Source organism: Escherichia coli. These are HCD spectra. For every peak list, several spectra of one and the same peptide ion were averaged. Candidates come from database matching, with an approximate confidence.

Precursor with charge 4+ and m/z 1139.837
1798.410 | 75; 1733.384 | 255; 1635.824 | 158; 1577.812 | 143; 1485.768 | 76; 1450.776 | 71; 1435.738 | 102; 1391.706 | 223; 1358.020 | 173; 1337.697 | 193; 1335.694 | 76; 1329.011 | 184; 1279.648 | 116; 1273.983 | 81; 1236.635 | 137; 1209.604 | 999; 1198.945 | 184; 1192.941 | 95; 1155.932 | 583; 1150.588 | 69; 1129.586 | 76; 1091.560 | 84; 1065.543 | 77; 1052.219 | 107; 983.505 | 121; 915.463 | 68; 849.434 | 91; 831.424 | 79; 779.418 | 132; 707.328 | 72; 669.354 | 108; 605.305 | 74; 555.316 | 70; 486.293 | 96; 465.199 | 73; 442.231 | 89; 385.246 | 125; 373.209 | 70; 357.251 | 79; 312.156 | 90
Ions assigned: y6 (779.418); y8 +GF (983.505); y10 +PE (1209.604); y10^2+ (605.305); y11 +K (1337.697); y11^2+ (669.354); y12 +L (1450.776); y22^2+ (1335.694); y24^2+ +AE (1435.738); y28^2+ (1577.812); y28^3+ (1052.219); y31^2+ +PVD (1733.384); y31^3+ (1155.932); y32^3+ +E (1198.945); y33^3+ +L (1236.635); y34^3+ +E (1279.648); b4 (385.246); b5 +T (486.293); b8 +SFE (849.434); b10 +LE (1091.560); y23-NH3^2+ (1391.706); b6-H2O (555.316); b8-H2O (831.424); a4 (357.251); internal-PVD (312.156); internal-TSFE (465.199)
Sequence: SALITSFELEPVDGGAVAEYRPGQYLGVWLKPEGFPHQEIR (probable)
Modifications: none | Molecular formula: C210H315N53O61 | Monoisotopic mass: 4555.3176 Da | Share of listed intensity explained: 76% | Bonds covered: 14 of 40 | Protein match: Flavohemoprotein (hmp, P24232) | Protein positions: 164-204 | Species: Escherichia coli | Order not fixed by the main ion series: S1-I4, S6-F7, P11-D13, G14-V17, A18-E19, Y20-W29, P32-E33, G34-F35, P36-R41